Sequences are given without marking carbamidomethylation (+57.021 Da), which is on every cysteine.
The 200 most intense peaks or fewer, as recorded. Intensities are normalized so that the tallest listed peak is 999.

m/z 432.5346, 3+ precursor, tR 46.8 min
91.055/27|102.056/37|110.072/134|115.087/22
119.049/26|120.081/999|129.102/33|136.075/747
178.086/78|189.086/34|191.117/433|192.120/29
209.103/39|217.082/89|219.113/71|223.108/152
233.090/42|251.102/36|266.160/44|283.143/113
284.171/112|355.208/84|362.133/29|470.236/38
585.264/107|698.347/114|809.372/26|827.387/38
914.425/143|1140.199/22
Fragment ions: 284.171 = y2 +HK, 355.208 = y3 +A, 470.236 = y4 +D, 585.264 = y5 +D, 698.347 = y6 +L, 827.387 = y7 +E, 914.425 = y8 +S, 219.113 = b2 +AF, 129.102 = y1-H2O, 266.160 = y2-H2O, 809.372 = y7-H2O, 191.117 = a2, 189.086 = internal-SE-CO, 209.103 = internal-AH, 217.082 = internal-SE, 223.108 = internal-YS-CO, 233.090 = internal-YS-H2O, 251.102 = internal-YS, 102.056 = immonium E, 110.072 = immonium H, 120.081 = immonium F, 136.075 = immonium Y, 192.120 = a2 isotope
Call: AFYSELDDAHK
Conf.: 99%
Formula: C58H82N14O20
Error: -0.8 ppm
Precursor neutral mass: 1294.582 Da
Order not shown by the fragments: A1-F2, H10-K11

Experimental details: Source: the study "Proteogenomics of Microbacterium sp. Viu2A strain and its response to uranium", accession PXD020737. The sample is from Microbacterium sp. Sample conditions: strain: Viu2A. Protein cleavage by trypsin. MS/MS acquired on Q Exactive HF.